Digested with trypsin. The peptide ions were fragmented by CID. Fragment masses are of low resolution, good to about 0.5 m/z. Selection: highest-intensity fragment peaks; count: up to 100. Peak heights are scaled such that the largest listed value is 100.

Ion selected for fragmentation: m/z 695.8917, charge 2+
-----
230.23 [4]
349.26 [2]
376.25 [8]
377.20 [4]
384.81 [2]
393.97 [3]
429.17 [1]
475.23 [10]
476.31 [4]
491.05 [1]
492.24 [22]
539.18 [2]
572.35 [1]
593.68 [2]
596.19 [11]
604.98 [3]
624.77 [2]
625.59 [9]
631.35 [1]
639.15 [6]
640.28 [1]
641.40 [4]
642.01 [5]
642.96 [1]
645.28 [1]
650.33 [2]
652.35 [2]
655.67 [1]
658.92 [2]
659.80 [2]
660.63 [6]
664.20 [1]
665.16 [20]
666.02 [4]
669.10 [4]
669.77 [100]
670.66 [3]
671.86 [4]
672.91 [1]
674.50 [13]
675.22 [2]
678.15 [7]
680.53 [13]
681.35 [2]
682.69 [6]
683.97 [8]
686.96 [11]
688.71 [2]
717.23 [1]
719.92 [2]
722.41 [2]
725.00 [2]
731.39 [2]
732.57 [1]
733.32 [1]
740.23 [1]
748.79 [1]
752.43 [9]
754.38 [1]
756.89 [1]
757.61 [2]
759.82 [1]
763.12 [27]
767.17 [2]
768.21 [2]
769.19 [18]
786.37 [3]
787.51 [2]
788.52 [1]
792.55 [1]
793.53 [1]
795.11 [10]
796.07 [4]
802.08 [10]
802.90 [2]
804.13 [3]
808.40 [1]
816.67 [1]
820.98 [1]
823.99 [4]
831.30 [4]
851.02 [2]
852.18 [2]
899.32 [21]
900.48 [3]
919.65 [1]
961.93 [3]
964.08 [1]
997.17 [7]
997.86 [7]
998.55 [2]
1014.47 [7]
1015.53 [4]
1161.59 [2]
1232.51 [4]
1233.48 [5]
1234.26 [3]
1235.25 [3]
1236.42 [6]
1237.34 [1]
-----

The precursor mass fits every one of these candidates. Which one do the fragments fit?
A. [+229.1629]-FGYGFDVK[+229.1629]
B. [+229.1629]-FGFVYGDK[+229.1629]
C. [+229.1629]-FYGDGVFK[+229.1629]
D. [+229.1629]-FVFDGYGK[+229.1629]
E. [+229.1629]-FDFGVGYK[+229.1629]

It is E, [+229.1629]-FDFGVGYK[+229.1629].

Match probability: 98%
Assignments: 376.25 is y1; 539.18 is y2; 596.19 is y3; 752.43 is y5; 899.32 is y6; 1014.47 is y7; 492.24 is b2; 639.15 is b3; 795.11 is b5; 349.26 is a1; 686.96 is parent-H2O 2+; 640.28 is b3 iso1; 796.07 is b5 iso1; 900.48 is y6 iso1